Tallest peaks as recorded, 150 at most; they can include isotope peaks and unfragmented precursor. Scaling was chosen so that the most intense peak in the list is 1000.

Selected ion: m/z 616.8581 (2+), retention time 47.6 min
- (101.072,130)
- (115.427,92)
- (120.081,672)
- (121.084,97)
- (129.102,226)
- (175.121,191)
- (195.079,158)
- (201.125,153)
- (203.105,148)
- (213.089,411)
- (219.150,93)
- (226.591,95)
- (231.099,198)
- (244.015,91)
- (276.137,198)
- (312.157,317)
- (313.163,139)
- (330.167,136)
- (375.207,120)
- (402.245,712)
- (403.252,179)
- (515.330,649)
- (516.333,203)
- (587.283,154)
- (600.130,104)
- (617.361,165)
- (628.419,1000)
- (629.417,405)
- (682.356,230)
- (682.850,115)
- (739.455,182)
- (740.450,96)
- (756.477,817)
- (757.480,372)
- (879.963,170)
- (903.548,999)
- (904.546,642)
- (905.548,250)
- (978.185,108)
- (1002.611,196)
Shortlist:
1. ETVFQLIGGLR | confident
Chemical formula: C56H93N15O16; Calculated monoisotopic mass: 1231.6925 Da; Precursor mass error: +7.4 ppm; Share of listed intensity explained: 85%; Backbone bonds with an ion: 7 of 10; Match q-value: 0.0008; Precursor neutral mass: 1231.702 Da; Specificity: one end was not made by the enzyme
Fragment ions: 101.072 is Q immonium, 120.081 is F immonium, 121.084 is F immonium iso1, 175.121 is y1, 201.125 is int. TV, 203.105 is a2, 213.089 is b2-18, 231.099 is b2, 276.137 is int. FQ, 312.157 is b3-18, 313.163 is b3-18 iso1, 330.167 is b3, 375.207 is int. VFQ, 402.245 is y4, 403.252 is y4 iso1, 515.330 is y5, 516.333 is y5 iso1, 587.283 is b5-18, 628.419 is y6, 629.417 is y6 iso1, 739.455 is y7-17, 756.477 is y7, 757.480 is y7 iso1, 903.548 is y8, 904.546 is y8 iso1, 905.548 is y8 iso2, 1002.611 is y9

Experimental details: The sample was obtained from Desulfofundulus sp. TPOSR. The sample: strain: TPOSR (DSM 110707); genome: GCF_011393055.1; material: cells; treatment: lactate (20 mM) as electron donor; time: mid-exponential phase. Protease used: trypsin. MS/MS on Orbitrap Exploris 480, fragmentation by HCD.